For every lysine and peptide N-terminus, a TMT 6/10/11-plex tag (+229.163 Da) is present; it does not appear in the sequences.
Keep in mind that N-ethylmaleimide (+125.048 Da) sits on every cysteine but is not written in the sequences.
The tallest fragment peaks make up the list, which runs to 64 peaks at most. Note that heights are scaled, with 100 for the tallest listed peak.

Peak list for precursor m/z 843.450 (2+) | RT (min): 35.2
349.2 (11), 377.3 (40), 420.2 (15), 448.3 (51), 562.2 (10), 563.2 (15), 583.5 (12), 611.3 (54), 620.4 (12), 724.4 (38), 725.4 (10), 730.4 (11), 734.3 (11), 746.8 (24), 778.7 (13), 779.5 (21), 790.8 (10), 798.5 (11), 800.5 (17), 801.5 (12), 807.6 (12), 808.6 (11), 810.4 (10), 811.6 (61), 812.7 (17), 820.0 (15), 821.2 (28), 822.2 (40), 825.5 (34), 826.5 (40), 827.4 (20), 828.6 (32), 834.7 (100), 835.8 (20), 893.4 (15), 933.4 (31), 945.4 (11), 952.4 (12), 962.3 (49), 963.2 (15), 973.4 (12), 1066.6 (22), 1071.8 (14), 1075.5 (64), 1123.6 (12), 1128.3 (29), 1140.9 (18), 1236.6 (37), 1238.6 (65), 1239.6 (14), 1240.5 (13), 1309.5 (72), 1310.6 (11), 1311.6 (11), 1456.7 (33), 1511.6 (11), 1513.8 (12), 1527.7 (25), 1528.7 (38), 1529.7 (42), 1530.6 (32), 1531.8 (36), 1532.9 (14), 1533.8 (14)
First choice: FAYLNNNGISSTR
Confidence in the match: near certain, 99%
Explained intensity: 47%
Bonds covered: 9 of 12
From protein: C-type lectin domain family 2 member D (Clec2d, Q91V08)
Protein positions: 169-181
Neutral mass: 1684.885 Da
Ions assigned:
m/z 349.2: a1
m/z 377.3: b1
m/z 420.2: a2
m/z 448.3: b2
m/z 563.2: y5
m/z 611.3: b3
m/z 620.4: y6
m/z 724.4: b4
m/z 725.4: b4 13C
m/z 734.3: y7
m/z 810.4: a5
m/z 834.7: parent-H2O++
m/z 945.4: y9-NH3
m/z 952.4: b6
m/z 962.3: y9
m/z 963.2: y9 13C
m/z 1066.6: b7
m/z 1075.5: y10
m/z 1123.6: b8
m/z 1236.6: b9
m/z 1238.6: y11
m/z 1239.6: y11 13C
m/z 1309.5: y12
m/z 1310.6: y12 13C
m/z 1511.6: b12

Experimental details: This sample is of Mus musculus origin. Digestion enzyme: trypsin. Recorded with CID fragmentation (instrument: LTQ Orbitrap Velos). MS2 resolution: low (0.5 m/z tolerance).